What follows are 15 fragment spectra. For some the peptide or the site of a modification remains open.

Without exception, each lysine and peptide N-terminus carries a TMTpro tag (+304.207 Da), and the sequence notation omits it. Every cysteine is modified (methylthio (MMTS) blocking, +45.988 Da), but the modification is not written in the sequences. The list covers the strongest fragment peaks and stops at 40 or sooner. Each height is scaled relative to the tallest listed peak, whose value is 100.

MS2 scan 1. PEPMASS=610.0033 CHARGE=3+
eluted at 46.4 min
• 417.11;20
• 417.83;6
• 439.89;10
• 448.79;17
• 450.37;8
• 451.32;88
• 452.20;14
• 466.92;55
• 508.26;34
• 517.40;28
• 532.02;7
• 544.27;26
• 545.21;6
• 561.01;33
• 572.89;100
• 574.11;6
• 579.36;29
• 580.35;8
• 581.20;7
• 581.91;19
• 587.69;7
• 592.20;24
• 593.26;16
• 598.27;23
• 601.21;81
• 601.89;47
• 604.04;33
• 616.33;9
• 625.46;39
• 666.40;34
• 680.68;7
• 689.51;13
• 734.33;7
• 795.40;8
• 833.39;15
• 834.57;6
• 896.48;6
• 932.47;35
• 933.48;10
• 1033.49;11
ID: DLLCHTSGLSK - 0.30
Neutral mass: 1826.988 Da
Assignments:
- 439.89: y6-H2O++
- 448.79: y6++
- 451.32: y1
- 452.20: y1 iso1
- 466.92: b5++
- 508.26: b6-H2O++ or y7-H2O++
- 517.40: y7++ or b6++
- 561.01: b7++
- 592.20: y8++
- 604.04: precursor-H2O+++
- 689.51: b10++
- 896.48: y6
- 932.47: b5
- 933.48: b5 iso1
- 1033.49: b6 or y7

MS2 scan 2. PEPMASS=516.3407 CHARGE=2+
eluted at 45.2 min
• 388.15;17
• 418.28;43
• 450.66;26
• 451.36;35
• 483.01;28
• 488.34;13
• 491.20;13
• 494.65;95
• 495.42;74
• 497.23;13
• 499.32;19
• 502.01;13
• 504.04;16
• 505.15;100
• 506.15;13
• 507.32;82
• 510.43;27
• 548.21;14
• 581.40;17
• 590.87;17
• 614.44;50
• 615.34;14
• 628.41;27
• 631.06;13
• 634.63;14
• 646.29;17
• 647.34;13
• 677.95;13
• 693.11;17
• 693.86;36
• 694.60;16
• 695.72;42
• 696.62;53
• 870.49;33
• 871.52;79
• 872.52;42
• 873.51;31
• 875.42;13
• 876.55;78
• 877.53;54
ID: not identified
Neutral mass: 1030.667 Da

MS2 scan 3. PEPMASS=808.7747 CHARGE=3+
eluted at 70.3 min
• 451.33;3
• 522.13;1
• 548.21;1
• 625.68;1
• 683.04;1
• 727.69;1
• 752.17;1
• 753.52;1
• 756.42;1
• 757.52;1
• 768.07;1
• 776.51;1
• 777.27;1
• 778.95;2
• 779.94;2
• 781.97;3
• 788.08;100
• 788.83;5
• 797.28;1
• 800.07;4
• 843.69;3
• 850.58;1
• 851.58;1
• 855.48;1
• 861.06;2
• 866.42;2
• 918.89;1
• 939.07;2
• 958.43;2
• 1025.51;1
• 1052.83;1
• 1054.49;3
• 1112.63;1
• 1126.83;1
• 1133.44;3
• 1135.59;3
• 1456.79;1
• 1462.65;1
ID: no reliable match
Neutral mass: 2423.302 Da

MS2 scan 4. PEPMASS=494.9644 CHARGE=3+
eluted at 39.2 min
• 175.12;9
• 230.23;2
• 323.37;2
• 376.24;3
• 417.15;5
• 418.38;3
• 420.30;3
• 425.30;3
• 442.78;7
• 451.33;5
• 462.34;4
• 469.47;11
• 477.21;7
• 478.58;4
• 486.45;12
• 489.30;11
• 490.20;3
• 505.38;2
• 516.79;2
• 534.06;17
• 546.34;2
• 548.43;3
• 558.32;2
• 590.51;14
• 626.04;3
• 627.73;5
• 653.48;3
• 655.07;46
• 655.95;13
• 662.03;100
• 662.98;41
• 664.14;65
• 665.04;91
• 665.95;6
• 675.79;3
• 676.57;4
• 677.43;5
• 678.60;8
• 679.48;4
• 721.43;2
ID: none found
Neutral mass: 1481.871 Da

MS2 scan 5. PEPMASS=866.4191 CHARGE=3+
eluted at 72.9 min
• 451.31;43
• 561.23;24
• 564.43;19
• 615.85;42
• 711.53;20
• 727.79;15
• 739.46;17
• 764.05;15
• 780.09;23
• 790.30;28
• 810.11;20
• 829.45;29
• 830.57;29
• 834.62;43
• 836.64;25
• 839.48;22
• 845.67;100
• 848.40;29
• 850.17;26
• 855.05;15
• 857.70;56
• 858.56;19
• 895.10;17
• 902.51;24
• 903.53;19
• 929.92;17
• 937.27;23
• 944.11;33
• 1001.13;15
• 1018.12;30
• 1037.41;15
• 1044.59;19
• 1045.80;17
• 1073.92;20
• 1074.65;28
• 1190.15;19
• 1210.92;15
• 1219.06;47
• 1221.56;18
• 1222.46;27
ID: unassigned
Neutral mass: 2596.235 Da

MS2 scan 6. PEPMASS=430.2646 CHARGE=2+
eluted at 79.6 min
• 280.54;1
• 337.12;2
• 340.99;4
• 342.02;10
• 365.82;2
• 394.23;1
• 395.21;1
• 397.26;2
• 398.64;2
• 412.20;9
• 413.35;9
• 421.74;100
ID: no confident match
Neutral mass: 858.515 Da

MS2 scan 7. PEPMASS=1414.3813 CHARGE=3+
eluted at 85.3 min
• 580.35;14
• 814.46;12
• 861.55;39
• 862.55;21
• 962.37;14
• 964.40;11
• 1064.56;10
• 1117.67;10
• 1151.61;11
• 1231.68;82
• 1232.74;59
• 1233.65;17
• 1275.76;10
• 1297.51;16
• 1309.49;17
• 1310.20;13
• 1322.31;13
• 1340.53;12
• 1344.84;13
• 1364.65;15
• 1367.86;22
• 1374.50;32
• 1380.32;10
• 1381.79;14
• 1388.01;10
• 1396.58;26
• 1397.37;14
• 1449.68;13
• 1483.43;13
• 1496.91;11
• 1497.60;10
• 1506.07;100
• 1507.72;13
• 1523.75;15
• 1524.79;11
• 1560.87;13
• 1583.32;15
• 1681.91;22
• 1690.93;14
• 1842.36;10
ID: no reliable match
Neutral mass: 4240.122 Da

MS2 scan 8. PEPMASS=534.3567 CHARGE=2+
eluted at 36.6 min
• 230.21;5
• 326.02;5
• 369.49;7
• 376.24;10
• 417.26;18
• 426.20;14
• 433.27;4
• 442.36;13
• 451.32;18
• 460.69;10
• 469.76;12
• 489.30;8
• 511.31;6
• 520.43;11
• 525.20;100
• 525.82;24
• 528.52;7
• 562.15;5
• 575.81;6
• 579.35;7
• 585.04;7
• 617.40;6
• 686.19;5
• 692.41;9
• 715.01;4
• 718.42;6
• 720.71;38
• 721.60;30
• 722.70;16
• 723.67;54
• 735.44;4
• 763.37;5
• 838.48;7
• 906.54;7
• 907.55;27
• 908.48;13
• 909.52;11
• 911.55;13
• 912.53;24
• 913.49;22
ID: unknown
Neutral mass: 1066.699 Da

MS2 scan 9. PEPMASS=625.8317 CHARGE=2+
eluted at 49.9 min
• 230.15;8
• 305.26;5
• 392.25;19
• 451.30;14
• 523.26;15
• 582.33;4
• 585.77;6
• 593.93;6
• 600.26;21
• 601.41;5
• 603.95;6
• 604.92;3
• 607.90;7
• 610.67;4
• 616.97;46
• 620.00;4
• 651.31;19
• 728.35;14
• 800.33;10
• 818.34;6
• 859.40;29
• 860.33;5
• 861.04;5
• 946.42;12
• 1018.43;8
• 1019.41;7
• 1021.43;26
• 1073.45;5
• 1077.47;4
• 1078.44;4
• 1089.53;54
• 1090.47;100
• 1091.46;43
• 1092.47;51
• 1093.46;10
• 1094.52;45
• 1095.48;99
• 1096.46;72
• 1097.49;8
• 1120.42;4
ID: none found
Neutral mass: 1249.649 Da

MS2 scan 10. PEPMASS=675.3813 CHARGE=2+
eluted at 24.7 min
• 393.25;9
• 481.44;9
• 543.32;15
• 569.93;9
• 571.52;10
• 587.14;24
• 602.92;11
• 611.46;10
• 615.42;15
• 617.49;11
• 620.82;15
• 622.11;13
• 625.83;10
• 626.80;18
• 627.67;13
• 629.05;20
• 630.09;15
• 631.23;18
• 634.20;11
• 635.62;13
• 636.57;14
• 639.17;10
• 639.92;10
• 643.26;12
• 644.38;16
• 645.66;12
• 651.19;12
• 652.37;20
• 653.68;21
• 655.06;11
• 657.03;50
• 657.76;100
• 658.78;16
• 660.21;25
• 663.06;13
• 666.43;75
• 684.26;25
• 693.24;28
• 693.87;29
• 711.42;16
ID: unassigned
Neutral mass: 1348.748 Da

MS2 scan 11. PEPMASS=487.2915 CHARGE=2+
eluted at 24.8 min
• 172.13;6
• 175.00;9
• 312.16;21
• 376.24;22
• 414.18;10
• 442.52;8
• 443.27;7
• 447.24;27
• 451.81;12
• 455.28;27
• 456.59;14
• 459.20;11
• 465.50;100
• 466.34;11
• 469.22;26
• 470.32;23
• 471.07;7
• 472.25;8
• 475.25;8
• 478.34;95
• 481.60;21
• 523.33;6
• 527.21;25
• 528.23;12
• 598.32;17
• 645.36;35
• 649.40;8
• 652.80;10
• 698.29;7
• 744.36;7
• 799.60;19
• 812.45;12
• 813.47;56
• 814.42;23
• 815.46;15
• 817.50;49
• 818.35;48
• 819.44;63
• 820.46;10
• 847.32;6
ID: AAPTPGR - 0.45
Neutral mass: 972.568 Da
Assignments:
- 175.00: y1
- 312.16: y3-NH3
- 376.24: b1
- 447.24: b2
- 478.34: precursor-H2O++
- 527.21: y5
- 528.23: y5 iso1
- 598.32: y6
- 645.36: b4

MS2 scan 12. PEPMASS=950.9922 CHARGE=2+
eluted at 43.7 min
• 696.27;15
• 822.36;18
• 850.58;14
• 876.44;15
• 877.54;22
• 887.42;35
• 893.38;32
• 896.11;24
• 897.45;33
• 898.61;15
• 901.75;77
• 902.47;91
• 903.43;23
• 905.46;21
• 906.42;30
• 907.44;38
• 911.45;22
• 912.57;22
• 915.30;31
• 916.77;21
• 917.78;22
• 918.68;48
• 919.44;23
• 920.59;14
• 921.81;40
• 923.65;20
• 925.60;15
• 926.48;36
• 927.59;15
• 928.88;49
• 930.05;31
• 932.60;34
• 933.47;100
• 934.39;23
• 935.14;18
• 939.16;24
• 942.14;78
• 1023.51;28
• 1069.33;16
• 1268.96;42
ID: no confident match
Neutral mass: 1899.970 Da

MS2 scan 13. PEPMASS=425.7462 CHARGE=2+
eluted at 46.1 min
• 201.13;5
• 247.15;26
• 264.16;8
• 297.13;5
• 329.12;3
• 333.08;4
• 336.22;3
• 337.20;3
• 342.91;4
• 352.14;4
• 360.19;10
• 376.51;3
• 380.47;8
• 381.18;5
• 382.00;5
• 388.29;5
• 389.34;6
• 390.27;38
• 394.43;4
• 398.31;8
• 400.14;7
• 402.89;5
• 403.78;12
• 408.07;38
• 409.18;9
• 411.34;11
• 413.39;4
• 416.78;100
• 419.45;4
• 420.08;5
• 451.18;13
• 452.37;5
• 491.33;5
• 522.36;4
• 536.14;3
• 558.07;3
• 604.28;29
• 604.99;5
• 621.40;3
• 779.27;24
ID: no confident match
Neutral mass: 849.478 Da

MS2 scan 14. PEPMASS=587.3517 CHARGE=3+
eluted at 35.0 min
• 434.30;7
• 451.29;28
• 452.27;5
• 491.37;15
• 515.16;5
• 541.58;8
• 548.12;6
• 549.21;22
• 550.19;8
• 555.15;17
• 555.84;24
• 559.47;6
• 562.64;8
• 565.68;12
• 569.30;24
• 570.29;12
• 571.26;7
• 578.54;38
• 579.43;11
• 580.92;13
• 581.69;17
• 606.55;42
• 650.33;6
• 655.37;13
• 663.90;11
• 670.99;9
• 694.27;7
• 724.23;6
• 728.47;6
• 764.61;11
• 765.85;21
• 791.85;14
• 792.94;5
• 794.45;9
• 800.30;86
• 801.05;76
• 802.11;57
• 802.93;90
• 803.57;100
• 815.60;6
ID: EDKEAQK - 0.90
Mods: only the fixed ones; Matched intensity: 20%; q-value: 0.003; Neutral mass: 1759.033 Da
Assignments:
- 451.29: y1
- 452.27: y1 iso1
- 491.37: b3++
- 549.21: b2
- 550.19: b2 iso1
- 555.84: b4++
- 581.69: precursor-H2O+++
- 606.55: y5++
- 650.33: y3
- 663.90: y6++

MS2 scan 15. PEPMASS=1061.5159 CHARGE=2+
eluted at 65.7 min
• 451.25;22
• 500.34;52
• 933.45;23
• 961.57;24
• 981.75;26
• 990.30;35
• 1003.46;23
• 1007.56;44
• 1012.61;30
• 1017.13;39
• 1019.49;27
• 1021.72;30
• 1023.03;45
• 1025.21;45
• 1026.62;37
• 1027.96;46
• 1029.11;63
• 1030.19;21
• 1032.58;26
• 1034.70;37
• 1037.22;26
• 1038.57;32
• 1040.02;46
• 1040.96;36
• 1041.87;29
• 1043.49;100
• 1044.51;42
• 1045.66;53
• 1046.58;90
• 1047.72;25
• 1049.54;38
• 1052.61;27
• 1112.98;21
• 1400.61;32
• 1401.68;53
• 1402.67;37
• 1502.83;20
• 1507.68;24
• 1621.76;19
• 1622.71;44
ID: no peptide assigned
Neutral mass: 2121.017 Da

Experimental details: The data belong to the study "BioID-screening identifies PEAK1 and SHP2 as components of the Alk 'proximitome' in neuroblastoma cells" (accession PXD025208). The analysed material came from Homo sapiens. Sample details: strain: neuroblastoma cell line expressing inducible ALK-BirA*; material: cells; extract: streptavidin pull-down of biotinylated proteins. The protease used was trypsin. Mass spectrometer Orbitrap Fusion Lumos, fragmentation CID. Low-resolution MS/MS; allow 0.5 m/z on fragment masses.